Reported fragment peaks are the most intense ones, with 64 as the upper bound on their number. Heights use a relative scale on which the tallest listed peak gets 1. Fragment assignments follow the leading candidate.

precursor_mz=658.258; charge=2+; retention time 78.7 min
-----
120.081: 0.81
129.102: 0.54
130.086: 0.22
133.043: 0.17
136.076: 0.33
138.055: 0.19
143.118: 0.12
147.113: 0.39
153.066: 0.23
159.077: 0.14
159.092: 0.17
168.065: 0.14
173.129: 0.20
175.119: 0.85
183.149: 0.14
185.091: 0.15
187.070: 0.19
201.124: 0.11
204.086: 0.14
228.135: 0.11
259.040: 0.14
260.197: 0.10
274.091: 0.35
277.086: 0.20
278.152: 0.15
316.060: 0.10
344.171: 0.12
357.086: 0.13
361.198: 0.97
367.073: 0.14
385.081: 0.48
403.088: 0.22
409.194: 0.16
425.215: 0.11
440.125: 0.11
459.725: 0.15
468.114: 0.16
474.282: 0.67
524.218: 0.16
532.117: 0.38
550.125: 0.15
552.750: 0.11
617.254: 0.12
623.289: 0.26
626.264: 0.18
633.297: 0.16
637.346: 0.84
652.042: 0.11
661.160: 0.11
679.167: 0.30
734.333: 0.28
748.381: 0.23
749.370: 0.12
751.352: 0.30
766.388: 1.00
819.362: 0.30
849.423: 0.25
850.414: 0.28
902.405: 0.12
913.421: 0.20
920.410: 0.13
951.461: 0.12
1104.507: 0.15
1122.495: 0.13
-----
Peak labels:
175.119: y1
361.198: y2
474.282: y3
637.346: y4
766.388: y5
913.421: y6
259.040: b2
316.060: b3
403.088: b4
550.125: b5
679.167: b6
344.171: y2-NH3
748.381: y5-H2O
849.423: y6-CH4SO
385.081: b4-H2O
532.117: b5-H2O
661.160: b6-H2O
277.086: int M[Oxidation]E
136.076: immonium Y
159.092: immonium W
Proposed peptide: C[Pyro-carbamidomethyl]DGSM[Oxidation]EYLWR
Confidence in the match: 75%
Alternative assignments: none found
Observed mass: 1314.501 Da

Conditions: The sample under study is from Dicentrarchus labrax. The protein sample was treated with trypsin for digestion. The instrument used was Orbitrap Exploris 480.